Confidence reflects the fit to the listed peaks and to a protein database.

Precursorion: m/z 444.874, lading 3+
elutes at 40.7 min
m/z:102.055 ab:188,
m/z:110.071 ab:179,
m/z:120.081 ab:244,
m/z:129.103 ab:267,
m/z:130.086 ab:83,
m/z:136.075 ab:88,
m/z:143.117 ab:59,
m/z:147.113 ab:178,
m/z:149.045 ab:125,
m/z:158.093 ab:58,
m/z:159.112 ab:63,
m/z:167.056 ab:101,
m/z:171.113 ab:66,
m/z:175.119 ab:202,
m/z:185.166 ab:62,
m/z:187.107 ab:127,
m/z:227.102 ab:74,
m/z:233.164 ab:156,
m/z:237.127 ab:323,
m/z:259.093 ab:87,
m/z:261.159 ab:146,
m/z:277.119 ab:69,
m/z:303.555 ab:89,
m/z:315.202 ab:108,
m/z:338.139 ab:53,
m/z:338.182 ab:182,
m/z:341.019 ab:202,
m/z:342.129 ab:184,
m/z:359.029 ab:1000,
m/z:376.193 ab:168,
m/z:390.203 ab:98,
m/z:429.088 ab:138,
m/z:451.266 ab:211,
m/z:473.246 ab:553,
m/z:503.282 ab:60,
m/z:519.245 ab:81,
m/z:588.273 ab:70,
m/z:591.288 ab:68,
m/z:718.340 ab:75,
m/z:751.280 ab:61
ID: LFEEPEDPSNR
Estimated confidence: 0.99
Lower-ranked matches: n/a
Elemental formula: C57H85N15O22
Explained intensity: 39%
Bond coverage: 7 of 10
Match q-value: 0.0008
Measured neutral mass: 1331.600 Da
Annotation: immonium E (102.055) | immonium F (120.081) | y(1)-NH3 (158.093) | y(1) (175.119) | a(2) (233.164) | y(4)²⁺ (237.127) | b(2) (261.159) | int PED (342.129) | y(3) (376.193) | b(3) (390.203) | y(4) (473.246) | b(4) (519.245) | y(5) (588.273)

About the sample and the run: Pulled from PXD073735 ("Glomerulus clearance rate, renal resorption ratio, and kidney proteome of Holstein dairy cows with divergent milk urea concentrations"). This sample is of Bos taurus origin. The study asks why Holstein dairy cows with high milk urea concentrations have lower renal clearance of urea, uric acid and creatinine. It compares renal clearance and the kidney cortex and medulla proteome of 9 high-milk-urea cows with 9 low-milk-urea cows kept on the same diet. The digest was prepared with trypsin. Recorded on Q Exactive HF.